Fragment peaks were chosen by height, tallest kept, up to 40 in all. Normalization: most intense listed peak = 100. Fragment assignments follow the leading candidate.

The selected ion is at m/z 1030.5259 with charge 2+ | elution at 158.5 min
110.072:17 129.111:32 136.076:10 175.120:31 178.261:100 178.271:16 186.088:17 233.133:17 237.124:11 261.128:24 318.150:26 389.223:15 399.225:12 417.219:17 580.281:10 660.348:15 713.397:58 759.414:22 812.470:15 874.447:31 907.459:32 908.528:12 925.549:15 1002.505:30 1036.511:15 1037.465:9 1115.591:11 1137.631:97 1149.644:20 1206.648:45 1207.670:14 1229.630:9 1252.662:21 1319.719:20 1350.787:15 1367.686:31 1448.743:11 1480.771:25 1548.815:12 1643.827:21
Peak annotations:
  136.08 immonium Y
  175.12 y1+
  233.13 a2+
  261.13 b2+
  318.15 b3+
  389.22 a4+
  417.22 b4+
  580.28 b5+
  713.40 y6+
  812.47 y7+
  908.53 y8-NH3+
  925.55 y8+
  1137.63 y10+
  1252.66 y11+
  1367.69 y12+
  1480.77 y13+
  1643.83 y14+
Candidate sequences:
1) M[Oxidation]IGVYLDDPDIVPAEQLR [99%]
Calculated mass: 2059.0296 Da; Share of listed intensity explained: 46%; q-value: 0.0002; From protein: Probable transcriptional regulator protein, AraC family (RHE_CH02321, Q2K7T5); Residues: 148-165; Species: Rhizobium etli; Measured neutral mass: 2059.037 Da; Residues whose order the peaks leave open: M1-I2, P9-D10, P13-L17

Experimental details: organism=Rhizobium etli CFN 42. The sample: strain: CFN42; material: bacteroids from root nodules; setting: symbiosis with Phaseolus vulgaris; time: 18 days post-inoculation. Cleaved with trypsin. Precursors were fragmented using HCD; instrument: LTQ.